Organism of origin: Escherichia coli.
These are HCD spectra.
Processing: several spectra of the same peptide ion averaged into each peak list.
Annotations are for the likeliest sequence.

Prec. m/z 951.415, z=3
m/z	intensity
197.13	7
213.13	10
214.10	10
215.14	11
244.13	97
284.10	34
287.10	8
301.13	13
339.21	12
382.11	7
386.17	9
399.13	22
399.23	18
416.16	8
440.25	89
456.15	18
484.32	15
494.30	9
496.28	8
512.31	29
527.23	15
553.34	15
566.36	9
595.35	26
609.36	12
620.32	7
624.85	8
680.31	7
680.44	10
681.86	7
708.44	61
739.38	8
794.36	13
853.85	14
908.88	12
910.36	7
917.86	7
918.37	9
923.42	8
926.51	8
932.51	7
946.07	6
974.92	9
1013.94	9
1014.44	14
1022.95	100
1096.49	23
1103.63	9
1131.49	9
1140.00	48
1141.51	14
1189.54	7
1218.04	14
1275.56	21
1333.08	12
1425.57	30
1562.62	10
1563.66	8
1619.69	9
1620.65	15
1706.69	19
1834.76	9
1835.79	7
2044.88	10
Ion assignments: 284.10: b(2)-NH3 | 301.13: b(2) | 399.13: b(3)-NH3 | 416.16: b(3) | 456.15: b(4)-NH3 | 680.31: y(5) | 794.36: y(6) | 910.36: y(17)-NH3^2 | 923.42: y(7)
Best match: WNDGVSFPIQSGHGCLGCAENGFWDR
Confidence: 60%